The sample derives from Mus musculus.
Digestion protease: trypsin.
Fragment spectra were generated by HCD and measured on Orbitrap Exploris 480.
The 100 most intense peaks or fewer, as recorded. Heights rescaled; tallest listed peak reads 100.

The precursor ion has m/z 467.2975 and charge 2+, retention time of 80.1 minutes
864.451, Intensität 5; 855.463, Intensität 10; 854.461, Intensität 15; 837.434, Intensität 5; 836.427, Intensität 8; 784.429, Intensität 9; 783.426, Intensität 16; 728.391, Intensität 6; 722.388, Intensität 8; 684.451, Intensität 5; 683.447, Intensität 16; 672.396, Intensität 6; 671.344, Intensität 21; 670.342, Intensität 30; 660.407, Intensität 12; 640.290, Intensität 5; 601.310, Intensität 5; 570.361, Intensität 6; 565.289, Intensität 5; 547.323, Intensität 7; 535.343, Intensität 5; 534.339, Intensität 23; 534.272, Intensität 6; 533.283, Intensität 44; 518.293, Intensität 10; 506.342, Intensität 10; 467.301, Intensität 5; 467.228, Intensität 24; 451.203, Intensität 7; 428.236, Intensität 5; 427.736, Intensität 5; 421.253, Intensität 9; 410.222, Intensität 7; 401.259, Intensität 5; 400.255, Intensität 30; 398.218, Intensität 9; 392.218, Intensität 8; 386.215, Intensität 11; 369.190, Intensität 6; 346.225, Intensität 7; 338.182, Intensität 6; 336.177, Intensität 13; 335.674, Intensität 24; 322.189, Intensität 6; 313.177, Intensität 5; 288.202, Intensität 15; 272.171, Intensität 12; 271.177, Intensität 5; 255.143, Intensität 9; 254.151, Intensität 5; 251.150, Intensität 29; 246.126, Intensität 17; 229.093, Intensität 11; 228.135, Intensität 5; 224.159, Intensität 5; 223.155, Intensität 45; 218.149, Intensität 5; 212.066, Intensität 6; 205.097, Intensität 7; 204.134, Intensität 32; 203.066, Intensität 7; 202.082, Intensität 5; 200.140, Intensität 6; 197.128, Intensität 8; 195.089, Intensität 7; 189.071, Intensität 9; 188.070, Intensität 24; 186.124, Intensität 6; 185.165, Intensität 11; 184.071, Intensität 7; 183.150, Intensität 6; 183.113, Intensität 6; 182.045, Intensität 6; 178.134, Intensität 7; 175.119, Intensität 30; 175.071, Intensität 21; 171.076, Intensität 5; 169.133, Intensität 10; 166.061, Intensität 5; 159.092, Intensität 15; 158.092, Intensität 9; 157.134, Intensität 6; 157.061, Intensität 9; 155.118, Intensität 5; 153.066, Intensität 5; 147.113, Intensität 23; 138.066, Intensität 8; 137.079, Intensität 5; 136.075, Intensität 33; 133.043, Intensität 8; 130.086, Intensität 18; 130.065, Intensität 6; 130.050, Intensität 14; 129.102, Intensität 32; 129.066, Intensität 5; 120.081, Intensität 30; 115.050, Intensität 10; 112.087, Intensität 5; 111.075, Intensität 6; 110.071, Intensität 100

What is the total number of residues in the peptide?
Residues: 9.

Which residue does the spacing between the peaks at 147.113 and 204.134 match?
Delta = 57.021; match: glycine (G) (residue mass 57.021).

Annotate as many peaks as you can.
147.113 (y1 +K) | 204.134 (y2 +G) | 400.255 (y4 +PV) | 570.361 (y6 +GL) | 683.447 (y7 +L) | 251.150 (b2 +HI) | 421.253 (b4 +LG) | 534.339 (b5 +L) | 129.102 (y1-H2O) | 130.086 (y1-NH3) | 186.124 (y2-H2O) | 346.225 (b3-H2O) | 223.155 (a2) | 506.342 (a5) | 467.301 (prec(2+)) | 254.151 (int(PVG)) | 110.071 (imm. H) | 111.075 (imm. H isotope) | 224.159 (a2 isotope) | 401.259 (y4 isotope) | 535.343 (b5 isotope) | 684.451 (y7 isotope)

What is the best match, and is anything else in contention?
HILGLPVGK
Confidence: 0.99

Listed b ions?
b2, b4 and b5.